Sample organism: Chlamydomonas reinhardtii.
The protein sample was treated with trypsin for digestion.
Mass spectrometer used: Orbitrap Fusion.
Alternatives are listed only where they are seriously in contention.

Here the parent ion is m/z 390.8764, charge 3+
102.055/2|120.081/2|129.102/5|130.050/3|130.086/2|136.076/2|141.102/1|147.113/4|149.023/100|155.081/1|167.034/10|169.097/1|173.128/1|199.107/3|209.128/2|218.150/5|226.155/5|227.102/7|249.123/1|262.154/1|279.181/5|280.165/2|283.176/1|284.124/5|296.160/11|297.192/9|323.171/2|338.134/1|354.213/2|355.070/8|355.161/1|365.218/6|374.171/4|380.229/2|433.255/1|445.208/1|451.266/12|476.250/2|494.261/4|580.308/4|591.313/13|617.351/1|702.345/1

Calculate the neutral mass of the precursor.
The expression (m/z − 1.00728) × 3 evaluates to 1169.607 Da.

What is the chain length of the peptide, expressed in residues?
A total of 11 residues.

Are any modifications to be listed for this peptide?
No modification to report.

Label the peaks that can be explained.
E immonium 102.06 | F immonium 120.08 | y1-H2O 129.10 | y1-NH3 130.09 | y1 147.11 | b2-NH3 209.13 | y2 218.15 | b2 226.16 | b3-H2O 279.18 | b3-NH3 280.17 | int. PGE 284.12 | y5^2 296.16 | b3 297.19 | int. PAPG 323.17 | int. APGE 355.16 | y3 365.22 | int. PEF 374.17 | b5-H2O 433.26 | int. PEFA 445.21 | b5 451.27 | y4-H2O 476.25 | y4 494.26 | b6 580.31 | y5 591.31 | y6-H2O 702.35

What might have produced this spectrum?
KPAPGEPEFAK
Confidence: very strong
Close rivals: none found

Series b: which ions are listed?
b2, b3, b5 and b6.

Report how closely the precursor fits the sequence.
Using the theoretical m/z of 390.8766, one obtains an error of -0.6 ppm.